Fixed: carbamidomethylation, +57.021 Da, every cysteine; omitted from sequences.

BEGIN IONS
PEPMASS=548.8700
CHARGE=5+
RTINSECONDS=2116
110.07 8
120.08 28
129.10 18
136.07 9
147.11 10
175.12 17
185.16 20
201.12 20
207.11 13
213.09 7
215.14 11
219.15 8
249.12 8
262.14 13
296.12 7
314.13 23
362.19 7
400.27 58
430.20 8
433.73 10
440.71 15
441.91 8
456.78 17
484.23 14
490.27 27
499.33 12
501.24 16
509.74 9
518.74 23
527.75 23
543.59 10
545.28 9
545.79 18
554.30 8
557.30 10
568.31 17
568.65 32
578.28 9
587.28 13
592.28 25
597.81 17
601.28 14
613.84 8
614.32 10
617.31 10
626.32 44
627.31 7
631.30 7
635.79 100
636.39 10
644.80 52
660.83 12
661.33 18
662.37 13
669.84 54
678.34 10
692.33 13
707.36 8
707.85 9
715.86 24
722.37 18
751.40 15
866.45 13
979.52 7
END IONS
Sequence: [+42.0106]-GMRDLHESSFSLSGSQIDDHVPKR (confidence 90%)
Elemental formula: C115H182N36O40S
Calculated mass: 2739.3035 Da
Explained intensity: 33%
Source protein: Dihydropyrimidinase-related protein 5 (DPYSL5, Q9BPU6)
Position in protein: 524-547
Species: Homo sapiens
Observed mass: 2739.314 Da
Interpreted peaks: y3 at 400.27, y12(2+) at 669.84, y11(2+) at 626.32, F immonium at 120.08, y8(2+) at 490.27, y12-NH3(2+) at 661.33, y9-NH3(2+) at 545.79, y10(2+) at 597.81, y1 at 175.12, y7 at 866.45, y12-H2O(2+) at 660.83, y4 at 499.33, y5 at 636.39, y7(2+) at 433.73, y11-H2O(2+) at 617.31, H immonium at 110.07, y9(2+) at 554.30, y8 at 979.52

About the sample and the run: Sample species: Homo sapiens. Frag. method: HCD.